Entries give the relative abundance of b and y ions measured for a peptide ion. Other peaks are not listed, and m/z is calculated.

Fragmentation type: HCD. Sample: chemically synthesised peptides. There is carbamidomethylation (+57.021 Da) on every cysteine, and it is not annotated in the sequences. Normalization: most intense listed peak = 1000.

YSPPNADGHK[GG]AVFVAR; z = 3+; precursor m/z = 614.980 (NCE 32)
175.119 ... 96 [y1], 246.156 ... 53 [y2], 251.103 ... 106 [b2]
345.224 ... 64 [y3], 452.772 ... 53 [y7(2+)], 492.293 ... 245 [y4]
521.301 ... 64 [y8(2+)], 549.812 ... 106 [y9(2+)], 591.361 ... 245 [y5]
607.325 ... 53 [y10(2+)], 642.844 ... 138 [y11(2+)], 662.398 ... 425 [y6]
699.865 ... 245 [y12(2+)], 748.392 ... 1000 [y13(2+)], 796.918 ... 702 [y14(2+)]
840.434 ... 43 [y15(2+)], 904.536 ... 149 [y7], 1041.595 ... 21 [y8]
1098.617 ... 74 [y9], 1213.644 ... 43 [y10], 1284.681 ... 21 [y11]
1398.724 ... 11 [y12], 1495.776 ... 21 [y13]

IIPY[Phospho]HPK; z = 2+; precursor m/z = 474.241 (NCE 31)
147.113 ... 60 [y1], 227.175 ... 110 [b2], 244.166 ... 120 [y2]
361.157 ... 600 [y5(2+)], 381.224 ... 70 [y3], 624.254 ... 60 [y4]
721.307 ... 1000 [y5], 834.391 ... 20 [y6]

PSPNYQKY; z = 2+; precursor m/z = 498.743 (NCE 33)
182.081 ... 240 [y1], 185.092 ... 780 [b2], 310.176 ... 380 [y2]
396.188 ... 90 [b4], 406.701 ... 660 [y6(2+)], 438.235 ... 110 [y3]
450.217 ... 70 [y7(2+)], 559.251 ... 110 [b5], 601.298 ... 190 [y4]
687.310 ... 60 [b6], 715.341 ... 260 [y5], 812.394 ... 1000 [y6]
899.426 ... 370 [y7]

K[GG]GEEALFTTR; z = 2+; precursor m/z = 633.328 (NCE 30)
175.119 ... 120 [y1], 276.167 ... 150 [y2], 300.167 ... 230 [b2]
377.214 ... 470 [y3], 429.209 ... 330 [b3], 524.283 ... 740 [y4]
546.272 ... 30 [b9(2+)], 558.252 ... 170 [b4], 629.289 ... 190 [b5]
637.367 ... 550 [y5], 708.404 ... 650 [y6], 742.373 ... 200 [b6]
837.446 ... 660 [y7], 889.441 ... 120 [b7], 966.489 ... 670 [y8]
990.489 ... 30 [b8], 1023.511 ... 1000 [y9], 1091.537 ... 20 [b9]

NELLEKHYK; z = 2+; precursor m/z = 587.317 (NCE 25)
147.113 ... 230 [y1], 244.093 ... 1000 [b2], 310.176 ... 440 [y2]
357.177 ... 810 [b3], 409.232 ... 30 [y6(2+)], 432.732 ... 50 [b7(2+)]
447.235 ... 400 [y3], 465.774 ... 760 [y7(2+)], 470.261 ... 190 [b4]
514.264 ... 170 [b8(2+)], 530.295 ... 290 [y8(2+)], 575.330 ... 370 [y4]
599.304 ... 200 [b5], 704.373 ... 540 [y5], 727.398 ... 70 [b6]
817.457 ... 800 [y6], 864.457 ... 80 [b7], 930.541 ... 660 [y7]
1027.521 ... 220 [b8], 1059.583 ... 20 [y8]

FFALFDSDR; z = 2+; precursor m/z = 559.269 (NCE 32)
175.119 ... 140 [y1], 295.144 ... 450 [b2], 366.181 ... 290 [b3]
377.178 ... 220 [y3], 492.205 ... 140 [y4], 639.273 ... 490 [y5]
752.357 ... 390 [y6], 823.394 ... 1000 [y7], 970.463 ... 140 [y8]

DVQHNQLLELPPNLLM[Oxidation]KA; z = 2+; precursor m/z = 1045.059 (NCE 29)
215.103 ... 20 [b2], 218.150 ... 100 [y2], 343.161 ... 30 [b3]
365.185 ... 130 [y3], 478.269 ... 80 [y4], 480.220 ... 130 [b4]
591.353 ... 40 [y5], 594.263 ... 140 [b5], 722.322 ... 200 [b6]
802.449 ... 80 [y7], 806.428 ... 70 [b14(2+)], 835.406 ... 140 [b7]
873.982 ... 150 [y15(2+)], 899.502 ... 1000 [y8], 938.011 ... 30 [y16(2+)]
948.490 ... 180 [b8], 1000.535 ... 40 [b17(2+)], 1012.586 ... 130 [y9]
1077.532 ... 440 [b9], 1141.629 ... 70 [y10], 1190.616 ... 600 [b10]
1254.713 ... 70 [y11], 1287.669 ... 30 [b11], 1367.797 ... 30 [y12]

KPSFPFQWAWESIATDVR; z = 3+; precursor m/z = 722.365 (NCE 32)
175.119 ... 120 [y1], 226.155 ... 80 [b2], 274.187 ... 1000 [y2]
279.158 ... 40 [b5(2+)], 389.214 ... 90 [y3], 416.721 ... 30 [b7(2+)]
460.255 ... 160 [b4], 490.262 ... 220 [y4], 509.761 ... 60 [b8(2+)]
545.279 ... 90 [b9(2+)], 557.308 ... 20 [b5], 561.299 ... 640 [y5]
638.319 ... 40 [b10(2+)], 674.383 ... 260 [y6], 702.840 ... 30 [b11(2+)]
704.377 ... 130 [b6], 746.356 ... 40 [b12(2+)], 761.415 ... 910 [y7]
832.435 ... 320 [b7], 890.458 ... 650 [y8], 1018.515 ... 140 [b8]
1076.537 ... 560 [y9], 1089.552 ... 400 [b9], 1147.574 ... 170 [y10]
1275.631 ... 70 [b10], 1333.654 ... 60 [y11], 1404.674 ... 40 [b11]

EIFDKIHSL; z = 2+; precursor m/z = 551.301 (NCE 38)
110.071 ... 650 [imm H], 132.102 ... 220 [y1], 219.134 ... 290 [y2]
243.134 ... 180 [b2], 356.193 ... 1000 [y3], 356.703 ... 40 [y6(2+)]
430.237 ... 130 [y7(2+)], 469.277 ... 160 [y4], 485.753 ... 40 [b8(2+)]
486.779 ... 40 [y8(2+)], 597.372 ... 220 [y5], 712.399 ... 290 [y6]
859.467 ... 330 [y7], 970.499 ... 30 [b8]